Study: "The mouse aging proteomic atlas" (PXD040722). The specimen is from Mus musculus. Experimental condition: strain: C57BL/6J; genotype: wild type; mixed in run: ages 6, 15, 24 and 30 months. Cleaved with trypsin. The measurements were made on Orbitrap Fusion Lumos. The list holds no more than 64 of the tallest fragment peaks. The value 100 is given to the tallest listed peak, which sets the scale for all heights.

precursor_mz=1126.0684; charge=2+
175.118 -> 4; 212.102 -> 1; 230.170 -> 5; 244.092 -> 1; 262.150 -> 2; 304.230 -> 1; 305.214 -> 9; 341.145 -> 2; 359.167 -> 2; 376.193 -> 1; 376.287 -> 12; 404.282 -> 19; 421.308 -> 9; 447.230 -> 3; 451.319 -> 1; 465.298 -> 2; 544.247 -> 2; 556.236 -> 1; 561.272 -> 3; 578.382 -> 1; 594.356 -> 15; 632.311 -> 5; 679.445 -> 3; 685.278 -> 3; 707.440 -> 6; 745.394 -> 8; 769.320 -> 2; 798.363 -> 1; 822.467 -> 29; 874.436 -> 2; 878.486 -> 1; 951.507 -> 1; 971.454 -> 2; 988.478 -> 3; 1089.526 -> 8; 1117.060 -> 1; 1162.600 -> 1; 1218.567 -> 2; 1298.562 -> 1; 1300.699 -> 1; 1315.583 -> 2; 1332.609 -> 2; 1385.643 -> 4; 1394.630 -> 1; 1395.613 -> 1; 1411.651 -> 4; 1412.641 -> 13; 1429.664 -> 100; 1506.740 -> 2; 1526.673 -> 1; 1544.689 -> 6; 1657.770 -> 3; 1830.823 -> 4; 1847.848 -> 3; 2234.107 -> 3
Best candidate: [TMTpro]-VW[Trp->Kynurenin]LDPNETNEIANANSR
Chance of being right: 0.90
Other contenders: none
Mods: a TMTpro tag on the N-terminus and oxidation to kynurenine on W2 | Chemical formula: C89[13C]7H152N26[15N]2O34 | Calculated monoisotopic mass: 2250.1201 Da | Error: +0.9 ppm | Intensity explained: 89% | Bond coverage: 16 of 16 | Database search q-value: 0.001 | Species: Mus musculus | Neutral mass: 2250.122 Da | Order taken from the database: none
Fragment ions: 175.12 (y1), 212.10 (internal-PN), 244.09 (internal-NE), 262.15 (y2), 305.21 (cleaved tag), 341.15 (internal-PNE), 359.17 (y3-NH3), 376.19 (y3), 376.29 (a1), 404.28 (b1), 447.23 (y4), 544.25 (y5-NH3), 556.24 (internal-PNETN), 561.27 (y5), 594.36 (b2), 632.31 (y6), 679.45 (a3), 685.28 (internal-PNETNE), 707.44 (b3), 745.39 (y7), 822.47 (b4), 874.44 (y8), 971.45 (y9-NH3), 988.48 (y9), 1089.53 (y10), 1117.06 (prec-H2O²⁺), 1162.60 (b7), 1218.57 (y11), 1315.58 (y12-NH3), 1332.61 (y12), 1411.65 (y13-H2O), 1412.64 (y13-NH3), 1429.66 (y13), 1506.74 (b10), 1526.67 (y14-H2O), 1544.69 (y14), 1657.77 (y15), 1830.82 (y16-NH3), 1847.85 (y16)